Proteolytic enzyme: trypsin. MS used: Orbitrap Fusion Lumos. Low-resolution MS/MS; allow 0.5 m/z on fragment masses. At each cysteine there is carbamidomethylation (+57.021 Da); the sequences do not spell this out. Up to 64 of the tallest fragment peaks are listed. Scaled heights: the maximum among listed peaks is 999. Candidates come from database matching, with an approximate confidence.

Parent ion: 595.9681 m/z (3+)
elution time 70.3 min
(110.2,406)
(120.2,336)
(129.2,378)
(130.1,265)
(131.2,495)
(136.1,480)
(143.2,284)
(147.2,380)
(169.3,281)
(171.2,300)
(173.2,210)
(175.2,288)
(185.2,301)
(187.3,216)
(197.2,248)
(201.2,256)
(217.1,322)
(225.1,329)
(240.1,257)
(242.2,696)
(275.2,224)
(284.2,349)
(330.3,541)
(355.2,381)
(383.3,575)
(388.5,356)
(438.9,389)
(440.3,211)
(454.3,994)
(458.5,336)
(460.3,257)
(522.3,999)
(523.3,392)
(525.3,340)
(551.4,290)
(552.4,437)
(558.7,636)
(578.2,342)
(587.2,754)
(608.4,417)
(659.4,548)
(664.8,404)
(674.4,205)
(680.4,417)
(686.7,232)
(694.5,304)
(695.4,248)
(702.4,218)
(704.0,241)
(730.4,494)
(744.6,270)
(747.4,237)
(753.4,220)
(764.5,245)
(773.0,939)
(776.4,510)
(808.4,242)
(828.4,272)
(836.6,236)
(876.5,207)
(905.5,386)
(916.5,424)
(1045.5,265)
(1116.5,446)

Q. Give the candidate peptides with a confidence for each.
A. IQSELVAEWAHPYSR (secure)

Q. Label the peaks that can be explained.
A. 522.3 is y4, 773.0 is y13(2+), 242.2 is b2, 558.7 is y9(2+) or y14(3+), 659.4 is y5, 330.3 is y5(2+), 730.4 is y6, 136.1 is immonium Y, 1116.5 is y9, 916.5 is y7, 608.4 is y10(2+), 110.2 is immonium H, 664.8 is y11(2+), 175.2 is y1, 1045.5 is y8, 440.3 is b4-H2O

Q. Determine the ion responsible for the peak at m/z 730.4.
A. m/z 730.4 represents y6, namely the last 6 residues (AHPYSR), charge 1+.